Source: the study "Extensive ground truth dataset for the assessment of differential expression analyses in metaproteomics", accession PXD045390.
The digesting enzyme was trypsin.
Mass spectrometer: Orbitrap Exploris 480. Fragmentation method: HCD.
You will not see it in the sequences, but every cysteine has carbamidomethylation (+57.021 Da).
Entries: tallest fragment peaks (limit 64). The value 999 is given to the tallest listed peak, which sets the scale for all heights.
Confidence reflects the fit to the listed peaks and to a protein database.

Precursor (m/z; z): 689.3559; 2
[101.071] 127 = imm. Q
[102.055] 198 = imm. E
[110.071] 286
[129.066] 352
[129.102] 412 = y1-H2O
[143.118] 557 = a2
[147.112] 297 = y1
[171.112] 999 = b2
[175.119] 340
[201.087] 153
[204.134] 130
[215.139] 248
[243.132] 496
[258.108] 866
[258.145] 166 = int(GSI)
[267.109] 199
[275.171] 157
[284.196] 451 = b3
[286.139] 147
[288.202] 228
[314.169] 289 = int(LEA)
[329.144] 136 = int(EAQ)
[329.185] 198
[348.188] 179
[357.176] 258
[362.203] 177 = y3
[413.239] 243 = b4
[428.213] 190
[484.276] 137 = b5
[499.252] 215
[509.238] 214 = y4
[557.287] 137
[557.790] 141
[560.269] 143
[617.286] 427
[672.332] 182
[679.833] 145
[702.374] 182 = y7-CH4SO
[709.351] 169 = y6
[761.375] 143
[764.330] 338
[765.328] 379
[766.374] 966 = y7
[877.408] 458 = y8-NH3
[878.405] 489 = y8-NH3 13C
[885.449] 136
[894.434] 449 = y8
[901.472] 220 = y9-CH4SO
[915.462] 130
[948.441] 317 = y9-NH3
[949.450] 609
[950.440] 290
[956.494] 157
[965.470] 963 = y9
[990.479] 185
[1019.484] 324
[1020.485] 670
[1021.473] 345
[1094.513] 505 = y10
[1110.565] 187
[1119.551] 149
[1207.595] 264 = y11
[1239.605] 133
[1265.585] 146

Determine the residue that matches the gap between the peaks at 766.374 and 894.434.
Gap: 128.060 | Match: glutamine (Q) | Residue mass: 128.059

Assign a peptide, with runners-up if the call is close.
  AVLEAQGSIM[+15.9949]TNK (confidence 99%)

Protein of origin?
Serine hydroxymethyltransferase (glyA, Q1MIU5, Rhizobium johnstonii), residues 48 to 60; it is shared, with other genes numbering 1.

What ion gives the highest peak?
The signal at m/z 171.112 corresponds to b2, namely the first 2 residues (AV), charge 1+.

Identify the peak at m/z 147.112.
m/z 147.112 represents y1, namely the last residue (K), charge 1+.

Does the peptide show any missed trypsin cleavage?
No, none.